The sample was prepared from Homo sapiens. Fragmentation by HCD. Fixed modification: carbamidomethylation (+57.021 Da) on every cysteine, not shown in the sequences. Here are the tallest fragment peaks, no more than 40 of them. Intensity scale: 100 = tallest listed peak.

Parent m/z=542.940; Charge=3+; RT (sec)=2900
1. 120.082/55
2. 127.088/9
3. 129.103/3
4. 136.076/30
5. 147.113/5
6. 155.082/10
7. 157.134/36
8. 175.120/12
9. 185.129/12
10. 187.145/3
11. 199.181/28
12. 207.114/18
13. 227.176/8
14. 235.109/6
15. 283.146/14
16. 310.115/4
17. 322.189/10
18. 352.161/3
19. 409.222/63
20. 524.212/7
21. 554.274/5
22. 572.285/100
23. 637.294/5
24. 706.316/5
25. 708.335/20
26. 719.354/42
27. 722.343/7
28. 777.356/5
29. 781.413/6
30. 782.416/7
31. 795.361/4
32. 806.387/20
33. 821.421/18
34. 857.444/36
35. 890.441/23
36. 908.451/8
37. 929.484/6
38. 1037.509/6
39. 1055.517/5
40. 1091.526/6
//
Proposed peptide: ALVDHGDISFYSFR
Confidence in the match: very strong, 99%
Monoisotopic mass: 1625.7838 Da
Cleavages seen: 9 of 13
Measured neutral mass: 1625.798 Da
Assigned peaks: 120.082 = imm. F, 136.076 = imm. Y, 157.134 = a2, 175.120 = y1, 185.129 = b2, 207.114 = int. SF-CO, 235.109 = int. SF, 310.115 = int. DHG, 322.189 = y2, 352.161 = int. VDH, 409.222 = y3, 554.274 = y4-H2O, 572.285 = y4, 708.335 = b7, 719.354 = y5, 806.387 = y6, 821.421 = b8, 890.441 = b9-H2O, 908.451 = b9, 1037.509 = b10-H2O, 1055.517 = b10, 1091.526 = y9